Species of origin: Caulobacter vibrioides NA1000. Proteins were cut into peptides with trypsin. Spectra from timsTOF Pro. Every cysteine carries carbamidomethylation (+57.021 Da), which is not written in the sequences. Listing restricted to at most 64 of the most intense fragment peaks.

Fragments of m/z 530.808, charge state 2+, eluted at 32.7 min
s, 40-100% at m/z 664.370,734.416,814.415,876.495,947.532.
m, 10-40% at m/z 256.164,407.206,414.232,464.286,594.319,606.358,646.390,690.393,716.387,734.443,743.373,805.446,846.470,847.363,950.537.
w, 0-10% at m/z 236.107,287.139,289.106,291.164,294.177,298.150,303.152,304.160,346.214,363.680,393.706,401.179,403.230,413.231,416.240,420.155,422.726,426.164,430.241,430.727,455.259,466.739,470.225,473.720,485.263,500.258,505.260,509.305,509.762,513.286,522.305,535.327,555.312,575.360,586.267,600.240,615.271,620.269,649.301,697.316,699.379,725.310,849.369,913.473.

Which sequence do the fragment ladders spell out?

Converting the precursor at m/z 530.808 (2+) to neutral mass gives 1059.601 Da.

The y-ion series, read from the C-terminus, with a start of 19.018 (water plus a proton):
y2 294.177: +275.159 = a gap that could be F + K
y4 464.286: +170.109 = a gap that could be A + V, or G + L/I
y5 535.327: +71.041 = A
y6 606.358: +71.031 = A
y7 734.416: +128.058 = Q
y8 805.446: +71.030 = A
y9 876.495: +71.049 = A
y10 947.532: +71.037 = A
Subtracting the last y ion from MH+: 113.08 = L/I

b ions: N-terminus first, starting mass one proton (1.007):
b(n) 256.164: +255.157 = a gap that could be R + V
b(n) 455.259: +199.095 = a gap that could be A + Q

So far the sequence reads LAAAQAA<gap 170.109><gap 275.159>, with masses in place of the unread parts. L stands for leucine or isoleucine, which have the same mass.

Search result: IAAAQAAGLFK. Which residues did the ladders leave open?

The gap of 170.109 is GL, calculated 170.106.
The gap of 275.159 is FK, calculated 275.163.
The peptide's calculated mass is 1059.608 Da.

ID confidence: 0.99
Assignments: b3 = 256.164; y2 = 294.177; y8(2+) = 403.230; y9-17(2+) = 430.241; b5 = 455.259; y4 = 464.286; p-17(2+) = 522.305; y5 = 535.327; y6 = 606.358; y7 = 734.416; y8 = 805.446; y9 = 876.495; y10 = 947.532